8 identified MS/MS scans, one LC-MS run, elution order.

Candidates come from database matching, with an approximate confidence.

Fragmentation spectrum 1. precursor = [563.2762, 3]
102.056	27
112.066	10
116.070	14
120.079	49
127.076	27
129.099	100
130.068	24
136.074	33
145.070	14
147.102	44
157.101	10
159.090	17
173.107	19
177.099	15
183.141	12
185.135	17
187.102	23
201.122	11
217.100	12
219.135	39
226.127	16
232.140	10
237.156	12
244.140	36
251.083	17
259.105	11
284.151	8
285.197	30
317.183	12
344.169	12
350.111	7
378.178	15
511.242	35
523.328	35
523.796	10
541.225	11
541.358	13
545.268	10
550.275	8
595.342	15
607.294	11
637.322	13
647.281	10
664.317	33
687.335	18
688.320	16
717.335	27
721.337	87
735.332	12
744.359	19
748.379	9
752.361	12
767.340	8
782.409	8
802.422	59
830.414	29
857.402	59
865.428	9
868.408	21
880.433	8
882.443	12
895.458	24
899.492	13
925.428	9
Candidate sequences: {"TSFTTVSRSGGGGGGFGR": 0.90}
Peak labels: 721.337 y9+, 120.079 imm F, 664.317 y8+, 637.322 b6+, 607.294 y7+, 232.140 y2+, 647.281 y8-NH3+, 550.275 y6+

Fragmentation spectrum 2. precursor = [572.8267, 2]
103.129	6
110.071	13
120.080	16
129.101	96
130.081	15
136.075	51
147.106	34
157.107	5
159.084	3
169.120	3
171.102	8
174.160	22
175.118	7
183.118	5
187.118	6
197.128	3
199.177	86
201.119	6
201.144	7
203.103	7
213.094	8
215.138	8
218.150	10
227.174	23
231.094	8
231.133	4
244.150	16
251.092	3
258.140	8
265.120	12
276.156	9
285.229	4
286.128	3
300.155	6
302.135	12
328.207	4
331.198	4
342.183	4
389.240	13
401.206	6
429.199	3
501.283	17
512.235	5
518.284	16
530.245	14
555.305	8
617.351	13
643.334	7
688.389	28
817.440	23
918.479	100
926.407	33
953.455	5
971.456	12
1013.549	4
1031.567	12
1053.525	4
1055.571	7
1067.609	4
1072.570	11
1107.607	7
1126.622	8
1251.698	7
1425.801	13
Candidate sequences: {"IITEAVEIEK": 0.99}
Peak labels: 918.479 y8+, 129.101 y1-H2O+, 688.389 y6+, 227.174 b2+, 518.284 y4+, 617.351 y5+, 389.240 y3+, 1031.567 y9+, 302.135 int(TEA), 276.156 y2+, 300.155 int(EAV), 401.206 int(TEAV), 1013.549 y9-H2O+, 429.199 int(EAVE)

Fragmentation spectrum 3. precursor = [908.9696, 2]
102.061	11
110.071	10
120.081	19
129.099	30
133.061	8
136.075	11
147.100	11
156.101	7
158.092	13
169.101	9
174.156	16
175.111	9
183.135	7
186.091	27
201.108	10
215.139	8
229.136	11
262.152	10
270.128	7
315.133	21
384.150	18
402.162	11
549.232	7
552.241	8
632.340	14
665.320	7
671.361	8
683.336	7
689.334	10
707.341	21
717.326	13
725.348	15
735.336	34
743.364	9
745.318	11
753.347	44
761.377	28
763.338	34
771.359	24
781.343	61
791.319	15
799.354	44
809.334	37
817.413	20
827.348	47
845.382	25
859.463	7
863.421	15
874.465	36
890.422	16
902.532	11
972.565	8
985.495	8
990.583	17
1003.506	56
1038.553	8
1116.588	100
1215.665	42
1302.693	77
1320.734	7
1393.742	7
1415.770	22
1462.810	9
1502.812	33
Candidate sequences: {"NAESLSVLEIEQEISR": 0.99}
Peak labels: 1116.588 y9+, 1302.693 y11+, 1003.506 y8+, 1215.665 y10+, 874.465 y7+, 1502.812 y13+, 761.377 y6+, 186.091 b2+, 1415.770 y12+, 315.133 b3+, 384.150 b4-H2O+, 632.340 y5+, 158.092 a2+, 402.162 b4+, 262.152 y2+, 743.364 y6-H2O+, 1038.553 b10-H2O+, 985.495 y8-H2O+, 683.336 b7-H2O+

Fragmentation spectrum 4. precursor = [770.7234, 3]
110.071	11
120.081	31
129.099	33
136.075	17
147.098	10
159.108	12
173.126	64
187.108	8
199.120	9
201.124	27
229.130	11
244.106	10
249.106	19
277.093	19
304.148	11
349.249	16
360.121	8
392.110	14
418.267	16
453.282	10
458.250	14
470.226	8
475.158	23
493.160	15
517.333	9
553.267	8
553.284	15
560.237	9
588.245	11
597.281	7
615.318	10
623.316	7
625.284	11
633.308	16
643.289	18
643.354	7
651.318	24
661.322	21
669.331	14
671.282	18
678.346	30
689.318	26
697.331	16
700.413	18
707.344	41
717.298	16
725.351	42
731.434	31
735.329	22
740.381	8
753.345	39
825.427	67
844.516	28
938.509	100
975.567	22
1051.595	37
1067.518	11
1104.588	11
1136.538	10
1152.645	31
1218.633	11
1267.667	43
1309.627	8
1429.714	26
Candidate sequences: {"TVSVDSVFEQNEMIDVVAVTK": 0.90}
Peak labels: 173.126 a2+, 120.081 imm F, 731.434 y7+, 844.516 y8+, 201.124 b2+, 975.567 y9+, 418.267 y4+, 1104.588 y10+, 1218.633 y11+, 517.333 y5+

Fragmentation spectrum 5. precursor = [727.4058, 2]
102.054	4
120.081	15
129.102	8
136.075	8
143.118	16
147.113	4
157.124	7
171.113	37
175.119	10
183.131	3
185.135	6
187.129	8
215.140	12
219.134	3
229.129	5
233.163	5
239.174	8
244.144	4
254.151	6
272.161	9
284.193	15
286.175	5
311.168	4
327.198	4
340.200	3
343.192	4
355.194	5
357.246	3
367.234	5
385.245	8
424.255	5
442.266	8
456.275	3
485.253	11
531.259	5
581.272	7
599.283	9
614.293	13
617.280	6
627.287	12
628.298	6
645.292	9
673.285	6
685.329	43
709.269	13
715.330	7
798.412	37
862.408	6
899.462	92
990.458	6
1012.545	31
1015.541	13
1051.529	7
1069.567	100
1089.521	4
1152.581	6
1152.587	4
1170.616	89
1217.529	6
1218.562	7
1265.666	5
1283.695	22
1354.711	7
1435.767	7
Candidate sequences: {"VALTGLTIAEYFR": 0.99}
Peak labels: 1069.567 y9+, 899.462 y7+, 1170.616 y10+, 685.329 y5+, 798.412 y6+, 171.113 b2+, 1012.545 y8+, 1283.695 y11+, 143.118 a2+, 120.081 imm F, 284.193 b3+, 614.293 y4+, 215.140 int(LT), 485.253 y3+, 175.119 y1+, 272.161 int(LTG), 442.266 b5+, 136.075 imm Y, 385.245 b4+, 254.151 int(LTG-H2O), 424.255 b5-H2O+, 367.234 b4-H2O+, 286.175 int(ALT), 102.054 imm E

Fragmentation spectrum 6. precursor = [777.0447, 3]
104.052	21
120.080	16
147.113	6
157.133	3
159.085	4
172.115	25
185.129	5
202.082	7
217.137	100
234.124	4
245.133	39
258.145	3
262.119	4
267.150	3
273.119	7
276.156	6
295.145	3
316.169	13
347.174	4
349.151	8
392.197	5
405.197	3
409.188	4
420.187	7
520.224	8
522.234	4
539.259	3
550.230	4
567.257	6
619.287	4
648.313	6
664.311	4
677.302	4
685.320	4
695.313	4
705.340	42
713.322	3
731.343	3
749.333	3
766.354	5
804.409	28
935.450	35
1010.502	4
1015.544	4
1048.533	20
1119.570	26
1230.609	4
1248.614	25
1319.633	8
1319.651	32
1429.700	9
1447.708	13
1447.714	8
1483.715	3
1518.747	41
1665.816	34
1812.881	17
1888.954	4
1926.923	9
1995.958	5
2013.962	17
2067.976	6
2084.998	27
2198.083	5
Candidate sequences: {"MLASNFFAQAEALMVGKDEEK": 0.99}
Peak labels: 217.137 a2+, 705.340 y6+, 1518.747 y14+, 245.133 b2+, 935.450 y8+, 1665.816 y15+, 1319.651 y12+, 804.409 y7+, 2084.998 y19+, 1119.570 y10+, 1248.614 y11+, 104.052 imm M, 1048.533 y9+, 2013.962 y18+, 1812.881 y16+, 120.080 imm F, 316.169 b3+, 1447.708 y13+, 1926.923 y17+, 1429.700 y13-H2O+, 520.224 y4+, 349.151 int(SNF), 202.082 int(SN), 273.119 int(ASN), 420.187 int(ASNF), 2067.976 y19-NH3+, 648.313 y5+, 147.113 y1+, 276.156 y2+, 2198.083 y20+, 1995.958 y18-H2O+, 185.129 int(LA), 234.124 int(NF-CO), 409.188 int(NFF), 664.311 b6+, 1230.609 y11-H2O+, 262.119 int(NF), 295.145 int(FF), 405.197 y3+, 258.145 y2-H2O+, 157.133 int(LA-CO), 267.150 int(FF-CO)

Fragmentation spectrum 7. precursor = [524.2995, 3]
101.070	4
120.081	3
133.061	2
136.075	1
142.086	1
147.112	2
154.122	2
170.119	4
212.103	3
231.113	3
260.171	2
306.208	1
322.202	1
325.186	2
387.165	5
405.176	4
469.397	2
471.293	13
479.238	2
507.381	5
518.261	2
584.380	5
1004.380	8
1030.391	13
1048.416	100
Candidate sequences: {"EFQIIDQLLPNLK": 0.90}
Peak labels: 471.293 y4+, 387.165 b3-H2O+, 584.380 y5+, 405.176 b3+, 101.070 imm Q, 120.081 imm F, 518.261 b4+, 147.112 y1+

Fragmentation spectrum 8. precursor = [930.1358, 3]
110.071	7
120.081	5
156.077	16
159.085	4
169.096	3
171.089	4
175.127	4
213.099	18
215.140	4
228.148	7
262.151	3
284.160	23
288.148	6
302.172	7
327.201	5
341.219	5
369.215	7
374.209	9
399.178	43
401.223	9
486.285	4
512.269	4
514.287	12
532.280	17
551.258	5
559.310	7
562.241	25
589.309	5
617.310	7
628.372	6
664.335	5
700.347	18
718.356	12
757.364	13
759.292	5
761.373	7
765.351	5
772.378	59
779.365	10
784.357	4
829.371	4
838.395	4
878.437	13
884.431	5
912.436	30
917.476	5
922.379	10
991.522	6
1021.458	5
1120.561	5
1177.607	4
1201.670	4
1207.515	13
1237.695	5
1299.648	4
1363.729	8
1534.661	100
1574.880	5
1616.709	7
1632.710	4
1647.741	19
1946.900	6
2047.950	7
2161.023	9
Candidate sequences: {"STLINVLTGELLPTEGEVYTHENCR": 0.90}
Peak labels: 1534.661 y13+, 284.160 b3-H2O+, 1647.741 y14+, 1207.515 y10+, 922.379 y7+, 2161.023 y19+, 302.172 b3+, 2047.950 y18+, 110.071 imm H, 628.372 b6+, 1946.900 y17+, 1237.695 b12-NH3+, 341.219 int(LIN), 1021.458 y8+, 327.201 int(INV), 512.269 b5-NH3+

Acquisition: Digestion protease: trypsin.